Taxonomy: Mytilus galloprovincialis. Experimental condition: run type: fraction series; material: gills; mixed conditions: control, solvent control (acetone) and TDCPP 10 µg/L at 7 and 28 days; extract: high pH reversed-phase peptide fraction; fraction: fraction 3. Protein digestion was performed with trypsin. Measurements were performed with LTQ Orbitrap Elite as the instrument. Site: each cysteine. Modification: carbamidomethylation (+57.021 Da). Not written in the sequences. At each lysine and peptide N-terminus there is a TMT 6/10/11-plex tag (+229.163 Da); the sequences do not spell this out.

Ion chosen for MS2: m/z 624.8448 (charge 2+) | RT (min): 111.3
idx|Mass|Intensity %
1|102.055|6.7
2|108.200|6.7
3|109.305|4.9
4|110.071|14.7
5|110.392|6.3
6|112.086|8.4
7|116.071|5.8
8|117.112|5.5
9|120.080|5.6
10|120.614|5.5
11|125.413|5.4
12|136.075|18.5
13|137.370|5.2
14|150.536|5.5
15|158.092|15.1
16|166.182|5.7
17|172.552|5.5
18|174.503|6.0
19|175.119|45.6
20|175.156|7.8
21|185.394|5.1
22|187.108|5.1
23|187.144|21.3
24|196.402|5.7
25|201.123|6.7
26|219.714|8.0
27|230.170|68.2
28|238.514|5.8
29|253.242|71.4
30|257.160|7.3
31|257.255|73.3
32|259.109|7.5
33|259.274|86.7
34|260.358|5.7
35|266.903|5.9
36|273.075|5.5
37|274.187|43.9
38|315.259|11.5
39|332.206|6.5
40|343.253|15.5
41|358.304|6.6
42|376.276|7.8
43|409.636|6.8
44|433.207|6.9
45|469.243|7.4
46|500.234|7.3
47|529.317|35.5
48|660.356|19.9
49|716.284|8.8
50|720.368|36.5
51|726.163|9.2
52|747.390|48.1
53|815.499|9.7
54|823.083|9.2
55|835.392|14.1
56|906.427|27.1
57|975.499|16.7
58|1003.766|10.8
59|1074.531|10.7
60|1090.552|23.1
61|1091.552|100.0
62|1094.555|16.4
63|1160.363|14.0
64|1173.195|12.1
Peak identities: 175.12 is y1 +R; 274.19 is y2 +V; 720.37 is y6; 835.39 is y7 +D; 906.43 is y8 +A; 343.25 is b1 +I; 529.32 is b3 +AD; 660.36 is b4 +M; 747.39 is b5 +S; 975.50 is b7 +VE; 158.09 is y1-NH3; 257.16 is y2-NH3; 315.26 is a1; 102.06 is E immonium; 112.09 is R-NH3 immonium; 230.17 is cleaved tag
Candidate sequences:
#1 IADMSVEVR 99%
PTMs: only the fixed ones
Precursor mass error: +0.3 ppm
Share of listed intensity explained: 37%
Bond coverage: 7 of 8
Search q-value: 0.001
From protein: Vacuolar protein sorting-associated protein 13A/C (MGAL_10B034658, A0A8B6GVV3)
Precursor neutral mass: 1247.675 Da
Stretches of unproven order: V6-E7